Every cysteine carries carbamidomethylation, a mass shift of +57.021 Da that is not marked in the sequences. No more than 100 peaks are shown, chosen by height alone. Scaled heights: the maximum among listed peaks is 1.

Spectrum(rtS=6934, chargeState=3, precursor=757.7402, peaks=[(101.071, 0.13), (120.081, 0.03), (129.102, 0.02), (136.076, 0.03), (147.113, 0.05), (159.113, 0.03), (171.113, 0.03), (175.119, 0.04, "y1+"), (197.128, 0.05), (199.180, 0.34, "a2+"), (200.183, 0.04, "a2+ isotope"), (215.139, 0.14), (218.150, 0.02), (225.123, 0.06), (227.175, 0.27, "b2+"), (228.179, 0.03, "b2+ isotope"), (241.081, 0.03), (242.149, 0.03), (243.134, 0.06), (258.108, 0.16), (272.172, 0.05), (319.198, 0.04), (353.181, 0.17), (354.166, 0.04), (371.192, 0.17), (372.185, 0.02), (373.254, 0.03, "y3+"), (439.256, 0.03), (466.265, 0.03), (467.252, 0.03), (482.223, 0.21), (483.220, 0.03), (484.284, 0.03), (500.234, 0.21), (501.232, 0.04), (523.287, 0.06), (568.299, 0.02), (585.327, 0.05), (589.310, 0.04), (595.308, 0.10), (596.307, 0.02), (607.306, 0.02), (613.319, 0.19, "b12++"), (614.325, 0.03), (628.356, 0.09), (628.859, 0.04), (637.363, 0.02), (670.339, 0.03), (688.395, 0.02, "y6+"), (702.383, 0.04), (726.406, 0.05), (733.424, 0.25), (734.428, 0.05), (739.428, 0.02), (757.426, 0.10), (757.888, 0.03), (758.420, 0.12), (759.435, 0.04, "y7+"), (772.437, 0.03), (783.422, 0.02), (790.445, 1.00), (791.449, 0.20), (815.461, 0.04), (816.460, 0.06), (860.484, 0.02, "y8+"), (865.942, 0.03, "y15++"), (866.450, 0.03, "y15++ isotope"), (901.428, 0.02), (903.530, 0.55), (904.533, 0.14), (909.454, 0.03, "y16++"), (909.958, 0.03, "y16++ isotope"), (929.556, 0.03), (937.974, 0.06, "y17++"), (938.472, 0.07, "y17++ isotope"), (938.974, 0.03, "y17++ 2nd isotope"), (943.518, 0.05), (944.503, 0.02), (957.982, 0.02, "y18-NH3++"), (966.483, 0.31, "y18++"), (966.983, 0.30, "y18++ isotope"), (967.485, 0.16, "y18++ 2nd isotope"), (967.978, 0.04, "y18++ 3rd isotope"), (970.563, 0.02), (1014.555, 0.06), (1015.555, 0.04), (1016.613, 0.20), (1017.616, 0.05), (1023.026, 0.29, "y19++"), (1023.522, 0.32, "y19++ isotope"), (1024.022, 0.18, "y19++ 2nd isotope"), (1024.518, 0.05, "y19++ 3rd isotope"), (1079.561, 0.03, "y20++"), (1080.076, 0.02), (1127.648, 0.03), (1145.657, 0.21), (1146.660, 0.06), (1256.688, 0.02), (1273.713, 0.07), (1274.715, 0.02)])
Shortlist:
1. LLLGGSGNELRDWTAVTDVVR: 70%
2. ILLGGSGNELRDWTAVTDVVR: 25%
The sequence fits with Ile and with Leu.
Likely also present: EIQELIGPLGFTAK (2+), giving y1+ 147.113, y2+ 218.150, b2+ 243.134, y3+ 319.198, b3+ 371.192, y4+ 466.265, b4+ 500.234, y5+ 523.287, b6+ 726.406, y7+ 733.424, b7+ 783.422, y8+ 790.445, y9+ 903.530, y10+ 1016.613, y11+ 1145.657, y12+ 1273.713

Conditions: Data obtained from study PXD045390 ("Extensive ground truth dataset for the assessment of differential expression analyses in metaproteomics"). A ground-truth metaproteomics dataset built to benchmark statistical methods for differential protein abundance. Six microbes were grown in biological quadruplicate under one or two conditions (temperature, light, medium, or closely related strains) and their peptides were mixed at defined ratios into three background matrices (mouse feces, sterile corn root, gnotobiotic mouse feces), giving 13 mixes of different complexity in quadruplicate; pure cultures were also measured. FASP (pure cultures, matrix 1) or S-Trap (matrices 2, 3) lysis and tryptic digestion, C18 desalting; peptides mixed at defined ratios; 1 µg on 75 cm C18 nanoLC, 140 min gradient, Orbitrap Exploris 480 DDA top15. For digestion, trypsin was used. Run on Orbitrap Exploris 480, fragmented with HCD.